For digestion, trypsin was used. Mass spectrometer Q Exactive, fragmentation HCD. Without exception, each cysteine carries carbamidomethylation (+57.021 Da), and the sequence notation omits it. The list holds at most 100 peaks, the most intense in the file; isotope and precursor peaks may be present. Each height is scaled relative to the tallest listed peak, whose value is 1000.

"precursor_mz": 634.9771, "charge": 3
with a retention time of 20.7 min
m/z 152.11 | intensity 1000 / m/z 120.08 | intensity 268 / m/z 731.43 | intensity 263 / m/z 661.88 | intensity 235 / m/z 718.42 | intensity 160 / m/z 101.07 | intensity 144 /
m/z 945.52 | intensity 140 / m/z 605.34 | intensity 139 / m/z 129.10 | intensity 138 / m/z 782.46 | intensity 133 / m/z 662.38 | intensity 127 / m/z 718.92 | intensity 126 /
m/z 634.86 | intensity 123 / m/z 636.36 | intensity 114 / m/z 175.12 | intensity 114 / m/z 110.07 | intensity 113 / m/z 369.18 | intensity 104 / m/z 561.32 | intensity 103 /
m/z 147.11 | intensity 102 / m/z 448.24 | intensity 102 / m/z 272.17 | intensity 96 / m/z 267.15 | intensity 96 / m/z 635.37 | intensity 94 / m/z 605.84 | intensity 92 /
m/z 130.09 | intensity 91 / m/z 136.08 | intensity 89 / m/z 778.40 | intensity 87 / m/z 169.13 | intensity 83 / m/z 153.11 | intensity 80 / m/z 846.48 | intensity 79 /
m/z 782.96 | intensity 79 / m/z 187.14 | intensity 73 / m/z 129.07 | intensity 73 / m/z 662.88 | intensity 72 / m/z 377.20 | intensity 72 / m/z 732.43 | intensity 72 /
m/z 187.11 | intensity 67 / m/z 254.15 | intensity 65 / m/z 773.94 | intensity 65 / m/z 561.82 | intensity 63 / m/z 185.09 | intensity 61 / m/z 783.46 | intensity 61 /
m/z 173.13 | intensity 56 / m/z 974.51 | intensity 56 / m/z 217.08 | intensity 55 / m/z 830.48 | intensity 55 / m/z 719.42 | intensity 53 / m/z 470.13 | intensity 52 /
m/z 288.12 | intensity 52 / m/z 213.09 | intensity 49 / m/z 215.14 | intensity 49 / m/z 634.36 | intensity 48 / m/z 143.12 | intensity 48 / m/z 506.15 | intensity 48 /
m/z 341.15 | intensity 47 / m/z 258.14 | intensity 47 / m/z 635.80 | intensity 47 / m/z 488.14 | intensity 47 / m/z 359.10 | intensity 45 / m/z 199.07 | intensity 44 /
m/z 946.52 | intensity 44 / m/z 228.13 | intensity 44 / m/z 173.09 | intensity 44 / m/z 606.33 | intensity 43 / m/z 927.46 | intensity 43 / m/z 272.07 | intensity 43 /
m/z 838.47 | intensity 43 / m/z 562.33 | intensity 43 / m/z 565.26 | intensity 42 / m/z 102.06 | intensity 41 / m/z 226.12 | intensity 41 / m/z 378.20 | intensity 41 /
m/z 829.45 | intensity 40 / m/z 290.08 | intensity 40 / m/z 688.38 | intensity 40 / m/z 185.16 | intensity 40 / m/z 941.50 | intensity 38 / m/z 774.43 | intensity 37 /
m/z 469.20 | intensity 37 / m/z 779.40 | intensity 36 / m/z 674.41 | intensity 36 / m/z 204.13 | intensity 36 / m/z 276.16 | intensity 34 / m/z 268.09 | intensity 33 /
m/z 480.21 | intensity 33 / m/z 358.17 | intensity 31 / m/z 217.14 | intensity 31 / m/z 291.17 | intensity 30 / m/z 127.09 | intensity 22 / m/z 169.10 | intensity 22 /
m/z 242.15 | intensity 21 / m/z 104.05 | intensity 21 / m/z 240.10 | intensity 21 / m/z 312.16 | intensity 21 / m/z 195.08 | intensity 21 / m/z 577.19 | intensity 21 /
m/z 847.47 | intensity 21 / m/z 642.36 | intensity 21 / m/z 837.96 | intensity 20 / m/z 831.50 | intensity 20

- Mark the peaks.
  y1 +K = 147.11 | y2 +E = 276.16 | y3 +T = 377.20 | y4 +A = 448.24 | y5 +I = 561.32 | y6 +I = 674.41 | y7 +G = 731.43 | y9 +DV = 945.52 | b2 +EC = 290.08 | b4 +SE = 506.15 | b5 +A = 577.19 | y1-H2O = 129.10 | y1-NH3 = 130.09 | y2-H2O = 258.14 | b2-H2O = 272.07 | b3-H2O = 359.10 | b4-H2O = 488.14 | a1 = 102.06 | int. SEA = 288.12 | int. GK(cr)D = 369.18 | immonium Q = 101.07 | y5 isotope = 562.33 | y7 isotope = 732.43 | y9 isotope = 946.52

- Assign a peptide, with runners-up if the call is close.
  ECSEAQGK(cr)DVGIIATEK
ID confidence: high, 99%
Other possibilities: none close

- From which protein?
  Nitrite reductase (NADH) large subunit (nirB, P08201), residues 684 to 700.

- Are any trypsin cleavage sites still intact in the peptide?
  No missed sites.

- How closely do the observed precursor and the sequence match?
  Theoretical m/z 634.9753; mass error +2.8 ppm.

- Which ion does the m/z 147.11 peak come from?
  That's y1 at m/z 147.11, in other words the last residue (K), charge 1+.